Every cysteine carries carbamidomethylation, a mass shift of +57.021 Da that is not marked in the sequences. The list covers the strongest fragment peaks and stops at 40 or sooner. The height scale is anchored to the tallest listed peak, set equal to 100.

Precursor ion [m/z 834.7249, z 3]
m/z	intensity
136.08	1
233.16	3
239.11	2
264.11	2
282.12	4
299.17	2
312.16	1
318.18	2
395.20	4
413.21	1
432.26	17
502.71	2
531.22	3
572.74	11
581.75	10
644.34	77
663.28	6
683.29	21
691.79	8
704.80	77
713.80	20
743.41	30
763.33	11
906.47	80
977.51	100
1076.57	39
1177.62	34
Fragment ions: 432.26 is y4; 644.34 is y6; 743.41 is y7; 906.47 is y8; 977.51 is y9; 1076.57 is y10; 1177.62 is y11; 282.12 is b2; 395.20 is b3; 502.71 is b8(2+); 531.22 is b9(2+); 581.75 is b10(2+); 663.28 is b11(2+); 713.80 is b12(2+); 763.33 is b13(2+); 264.11 is b2-H2O; 572.74 is b10-H2O(2+); 704.80 is b12-H2O(2+); 312.16 is int(VPD); 136.08 is Imm-Y
Assignment: [+43.0058]-THIQDNHDGTYTVAYVPDVTGR, probability 85%
Error: -1.7 ppm; Share of listed intensity explained: 93%; Bonds covered: 12 of 21; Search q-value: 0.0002

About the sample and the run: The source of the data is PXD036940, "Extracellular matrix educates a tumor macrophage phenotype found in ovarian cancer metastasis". Species sampled: Homo sapiens. Recorded for this sample: clinical group: ovarian cancer metastasis; extract: ECM enrichment, urea solubilization, trypsin digest. Protease: trypsin. The peptides were measured on Q Exactive.